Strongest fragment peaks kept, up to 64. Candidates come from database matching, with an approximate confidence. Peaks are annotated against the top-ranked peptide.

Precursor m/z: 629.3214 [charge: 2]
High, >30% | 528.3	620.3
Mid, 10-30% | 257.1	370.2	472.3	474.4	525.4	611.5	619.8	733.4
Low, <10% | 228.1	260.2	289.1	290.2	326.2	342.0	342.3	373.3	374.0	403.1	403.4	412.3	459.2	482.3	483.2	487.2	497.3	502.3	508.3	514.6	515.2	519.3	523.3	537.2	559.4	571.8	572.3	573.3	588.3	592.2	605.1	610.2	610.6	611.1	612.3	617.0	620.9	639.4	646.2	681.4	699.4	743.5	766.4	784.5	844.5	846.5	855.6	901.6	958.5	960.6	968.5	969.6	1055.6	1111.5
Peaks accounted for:
ion	m/z
y2	290.2
y3	403.4
y4	474.4
a6	487.2
b6-H2O	497.3
b6	515.2
y11++	528.3
y12++	571.8
y5	573.3
prec-H2O++	620.3
y7	743.5
b9-H2O	766.4
b9	784.5
y8	844.5
b10	855.6
y9	901.6
y10	958.5
b11	968.5
Possible sequences:
1. DSPGGTLGVAIDR (0.99)
Chemical formula: C52H88N16O20; Mass error: -6.2 ppm; Explained intensity: 45%; Backbone bonds with an ion: 10 of 12; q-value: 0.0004; From protein: Uncharacterized protein (AB1Y20_020754, A0AB34JY42); Protein positions: 1063-1075; Residues the ladder does not order: L7-G8, D12-R13

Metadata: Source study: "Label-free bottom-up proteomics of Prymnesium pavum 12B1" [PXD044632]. The material is from Prymnesium parvum. Conditions of this sample: strain: 12B1; material: lyophilized cell pellet; extract: tryptic peptides (urea/SDS lysate). The protease here was trypsin. These are CID spectra acquired on Orbitrap Fusion. Fragment tolerance: 0.5 m/z.